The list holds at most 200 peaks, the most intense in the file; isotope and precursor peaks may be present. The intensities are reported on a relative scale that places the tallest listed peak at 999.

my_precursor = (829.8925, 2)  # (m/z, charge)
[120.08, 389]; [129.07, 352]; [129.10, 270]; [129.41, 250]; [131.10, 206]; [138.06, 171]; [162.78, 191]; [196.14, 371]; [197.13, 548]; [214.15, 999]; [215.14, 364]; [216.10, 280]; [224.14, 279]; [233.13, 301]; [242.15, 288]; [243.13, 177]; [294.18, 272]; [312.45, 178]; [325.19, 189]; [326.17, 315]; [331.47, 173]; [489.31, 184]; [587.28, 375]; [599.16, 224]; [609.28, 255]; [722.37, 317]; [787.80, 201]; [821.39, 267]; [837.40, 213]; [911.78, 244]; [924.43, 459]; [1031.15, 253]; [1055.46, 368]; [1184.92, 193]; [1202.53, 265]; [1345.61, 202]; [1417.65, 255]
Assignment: QITNFMSDIADEFK
Confidence: 0.99
Modified residues: none
Molecular formula: C73H111N17O25S
Theoretical neutral mass: 1657.7658 Da
Precursor error: +2.8 ppm
Measured neutral mass: 1657.770 Da
Order not shown by the fragments: Q1-I2, T3-N4, A10-E12, F13-K14
Annotation: 294.18 is y2; 609.28 is y5; 722.37 is y6; 837.40 is y7; 924.43 is y8; 1055.46 is y9; 1202.53 is y10; 1417.65 is y12; 242.15 is b2; 129.10 is y1-H2O; 224.14 is b2-H2O; 325.19 is b3-H2O; 326.17 is b3-NH3; 587.28 is b5-NH3; 214.15 is a2; 821.39 is prec-NH3 2+; 197.13 is internal IT-H2O; 215.14 is internal IT; 216.10 is internal TN; 120.08 is F immonium

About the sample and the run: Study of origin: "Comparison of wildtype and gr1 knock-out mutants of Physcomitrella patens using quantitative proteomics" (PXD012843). Sample organism: Physcomitrium patens. Sample details: material: protonema; treatment: high light; time: 1 h; mixed genotypes: wild type background (plastid roGFP2 sensor line) and gr1 knockout. Enzyme: trypsin. Fragment spectra were generated by HCD and measured on Q Exactive.